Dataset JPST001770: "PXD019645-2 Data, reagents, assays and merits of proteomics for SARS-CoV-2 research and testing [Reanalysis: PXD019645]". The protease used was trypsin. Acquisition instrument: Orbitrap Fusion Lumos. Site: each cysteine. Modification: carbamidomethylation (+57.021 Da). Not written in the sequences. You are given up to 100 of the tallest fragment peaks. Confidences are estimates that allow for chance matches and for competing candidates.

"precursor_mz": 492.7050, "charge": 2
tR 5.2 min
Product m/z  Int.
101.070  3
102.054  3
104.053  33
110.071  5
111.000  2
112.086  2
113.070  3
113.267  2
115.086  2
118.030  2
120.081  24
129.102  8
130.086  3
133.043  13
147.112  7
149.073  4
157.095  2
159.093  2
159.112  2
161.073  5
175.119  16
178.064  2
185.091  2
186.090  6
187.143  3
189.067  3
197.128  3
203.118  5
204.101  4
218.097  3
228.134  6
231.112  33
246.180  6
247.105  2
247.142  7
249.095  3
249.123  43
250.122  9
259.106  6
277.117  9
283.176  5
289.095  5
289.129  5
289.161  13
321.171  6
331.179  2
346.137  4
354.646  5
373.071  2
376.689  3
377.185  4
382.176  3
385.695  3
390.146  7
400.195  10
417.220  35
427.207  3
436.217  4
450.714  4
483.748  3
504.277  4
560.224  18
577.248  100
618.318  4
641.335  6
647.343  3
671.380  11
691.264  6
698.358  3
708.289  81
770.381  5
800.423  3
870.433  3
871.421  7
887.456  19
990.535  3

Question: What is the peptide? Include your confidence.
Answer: EFMCQNR
Match confidence: 99%

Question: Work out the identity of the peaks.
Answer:
m/z 101.070: immonium Q
m/z 102.054: a(1)
m/z 104.053: immonium M
m/z 112.086: immonium R-NH3
m/z 120.081: immonium F
m/z 133.043: immonium C(cam)
m/z 175.119: y(1)
m/z 249.123: a(2)
m/z 259.106: b(2)-H2O
m/z 277.117: b(2)
m/z 289.095: internal CQ
m/z 289.129: y(4) 2+
m/z 289.161: y(2)
m/z 346.137: y(5)-NH3 2+
m/z 354.646: y(5) 2+
m/z 390.146: b(3)-H2O
m/z 400.195: y(3)-NH3
m/z 417.220: y(3)
m/z 560.224: y(4)-NH3
m/z 577.248: y(4)
m/z 691.264: y(5)-NH3
m/z 708.289: y(5)

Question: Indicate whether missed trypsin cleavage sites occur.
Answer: Zero missed sites.